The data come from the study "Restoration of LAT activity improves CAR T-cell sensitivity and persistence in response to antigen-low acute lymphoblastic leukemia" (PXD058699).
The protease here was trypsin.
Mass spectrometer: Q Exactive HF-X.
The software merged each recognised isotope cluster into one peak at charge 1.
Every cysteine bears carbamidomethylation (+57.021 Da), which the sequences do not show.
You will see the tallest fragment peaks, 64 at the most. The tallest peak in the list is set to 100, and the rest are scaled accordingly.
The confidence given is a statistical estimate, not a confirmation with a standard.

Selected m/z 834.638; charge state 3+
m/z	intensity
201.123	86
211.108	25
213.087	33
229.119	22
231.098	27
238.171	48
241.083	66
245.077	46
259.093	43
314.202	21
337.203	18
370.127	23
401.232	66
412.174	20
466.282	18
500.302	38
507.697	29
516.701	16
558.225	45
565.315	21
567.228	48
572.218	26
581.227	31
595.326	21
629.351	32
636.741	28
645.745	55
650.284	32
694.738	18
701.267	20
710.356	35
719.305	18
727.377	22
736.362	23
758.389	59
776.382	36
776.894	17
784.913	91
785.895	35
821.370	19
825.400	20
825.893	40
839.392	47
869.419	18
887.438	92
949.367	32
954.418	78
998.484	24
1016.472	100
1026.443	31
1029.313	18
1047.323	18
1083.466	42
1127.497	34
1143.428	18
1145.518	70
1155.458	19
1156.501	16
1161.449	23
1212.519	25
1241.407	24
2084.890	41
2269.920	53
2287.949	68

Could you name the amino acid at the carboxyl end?
Lysine, i.e. K.

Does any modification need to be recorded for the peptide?
Yes, specifically a heavy SILAC label on R3, phosphorylation on S6, phosphorylation on T9 and a SILAC label on K19.

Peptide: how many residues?
Number of residues: 19.

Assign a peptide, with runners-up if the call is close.
EDR[+6.0201]ENS[+79.9663]DDT[+79.9663]EEEEEEVSYK[+4.0251] (confidence 99%)

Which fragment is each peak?
ion	m/z
y3^2+	201.12
b2	245.08
y2	314.20
y3	401.23
y4	500.30
y5	629.35
b5	650.28
b11-H3PO4^2+	694.74
b6-H3PO4	719.31
y6	758.39
y7-H2O	869.42
y7	887.44
b8-H3PO4	949.37
y8	1016.47
y9-H2O	1127.50
y9	1145.52

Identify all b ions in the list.
b2 and b5.

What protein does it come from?
Zinc finger protein 652 (ZNF652, Q9Y2D9), residues 95 to 113.